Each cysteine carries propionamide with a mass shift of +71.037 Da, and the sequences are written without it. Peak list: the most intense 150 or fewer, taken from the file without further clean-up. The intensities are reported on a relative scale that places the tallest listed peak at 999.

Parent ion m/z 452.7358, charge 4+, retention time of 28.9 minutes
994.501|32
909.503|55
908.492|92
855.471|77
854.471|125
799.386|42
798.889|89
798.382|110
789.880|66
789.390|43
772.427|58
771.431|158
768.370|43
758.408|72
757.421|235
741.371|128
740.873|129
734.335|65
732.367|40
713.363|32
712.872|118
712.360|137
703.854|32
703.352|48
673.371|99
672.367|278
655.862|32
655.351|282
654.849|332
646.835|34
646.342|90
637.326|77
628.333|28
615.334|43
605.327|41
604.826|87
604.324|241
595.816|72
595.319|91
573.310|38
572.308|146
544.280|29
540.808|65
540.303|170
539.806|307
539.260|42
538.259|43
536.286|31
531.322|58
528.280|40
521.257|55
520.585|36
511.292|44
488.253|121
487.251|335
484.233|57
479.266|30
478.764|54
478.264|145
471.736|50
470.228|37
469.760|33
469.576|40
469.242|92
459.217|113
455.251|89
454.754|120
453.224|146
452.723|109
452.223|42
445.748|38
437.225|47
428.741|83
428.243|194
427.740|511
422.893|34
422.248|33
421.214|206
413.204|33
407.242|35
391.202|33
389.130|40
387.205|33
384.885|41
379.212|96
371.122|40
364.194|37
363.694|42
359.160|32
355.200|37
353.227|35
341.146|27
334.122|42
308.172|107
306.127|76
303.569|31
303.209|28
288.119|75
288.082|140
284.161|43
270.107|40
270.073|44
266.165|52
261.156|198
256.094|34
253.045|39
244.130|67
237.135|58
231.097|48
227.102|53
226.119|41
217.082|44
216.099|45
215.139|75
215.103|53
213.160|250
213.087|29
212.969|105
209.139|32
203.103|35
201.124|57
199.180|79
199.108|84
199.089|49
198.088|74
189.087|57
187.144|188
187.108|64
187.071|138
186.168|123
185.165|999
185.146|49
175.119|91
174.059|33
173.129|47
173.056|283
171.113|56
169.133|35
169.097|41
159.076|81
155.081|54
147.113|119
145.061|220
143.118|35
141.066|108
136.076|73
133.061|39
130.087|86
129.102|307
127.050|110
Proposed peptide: LVDGDTEGLHVGKPENK [99%]
Formula: C77H126N22O28; Calculated mass: 1806.9112 Da; Precursor error: +1.6 ppm; Share of listed intensity explained: 60%; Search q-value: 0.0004; Taxon: Bos taurus; Measured neutral mass: 1806.914 Da
Ions assigned: 147.113 y1, 261.156 y2, 487.251 y4, 244.130 y4^2+, 308.172 y5^2+, 672.367 y6, 771.431 y7, 908.492 y8, 454.754 y8^2+, 511.292 y9^2+, 539.806 y10^2+, 604.324 y11^2+, 654.849 y12^2+, 712.360 y13^2+, 740.873 y14^2+, 798.382 y15^2+, 213.160 b2, 129.102 y1-H2O, 130.087 y1-NH3, 469.242 y4-H2O, 470.228 y4-NH3, 445.748 y8-H2O^2+, 595.319 y11-H2O^2+, 646.342 y12-NH3^2+, 703.352 y13-H2O^2+, 732.367 y14-NH3^2+, 789.390 y15-H2O^2+, 789.880 y15-NH3^2+, 185.165 a2, 143.118 internal GL-CO, 145.061 internal DG-CO, 159.076 internal EG-CO, 171.113 internal GL, 173.056 internal DG, 187.071 internal EG, 187.108 internal VD-CO, 189.087 internal DT-CO, 199.108 internal PE-CO, 203.103 internal TE-CO, 209.139 internal HV-CO, 213.087 internal TE-H2O, 215.103 internal VD, 217.082 internal DT, 227.102 internal PE, 231.097 internal TE, 237.135 internal HV, 270.107 internal TEG-H2O, 288.082 internal DGD, 288.119 internal TEG, 341.146 internal PEN, 355.200 internal KPE, 389.130 internal DGDT, 407.242 internal GLHV, 422.248 internal HVGK, 174.059 internal DG iso1, 186.168 a2 iso1, 455.251 y8^2+ iso1, 488.253 y4 iso1, 540.303 y10^2+ iso1, 540.808 y10^2+ iso2, 595.816 y11-H2O^2+ iso1, 604.826 y11^2+ iso1, 605.327 y11^2+ iso2, 655.351 y12^2+ iso1, 673.371 y6 iso1, 703.854 y13-H2O^2+ iso1, 741.371 y14^2+ iso1, 772.427 y7 iso1, 798.889 y15^2+ iso1, 799.386 y15^2+ iso2, 909.503 y8 iso1

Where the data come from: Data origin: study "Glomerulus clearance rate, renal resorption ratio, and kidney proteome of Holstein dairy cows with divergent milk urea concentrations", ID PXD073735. Taxon: Bos taurus. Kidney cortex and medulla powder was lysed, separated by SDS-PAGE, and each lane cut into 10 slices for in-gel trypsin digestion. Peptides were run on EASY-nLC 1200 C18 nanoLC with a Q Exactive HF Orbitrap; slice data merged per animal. Recorded for this sample: strain: German Holstein; material: kidney cortex and medulla; medium: total mixed ration, 15% crude protein. The digesting enzyme was trypsin. Instrument used: Q Exactive HF.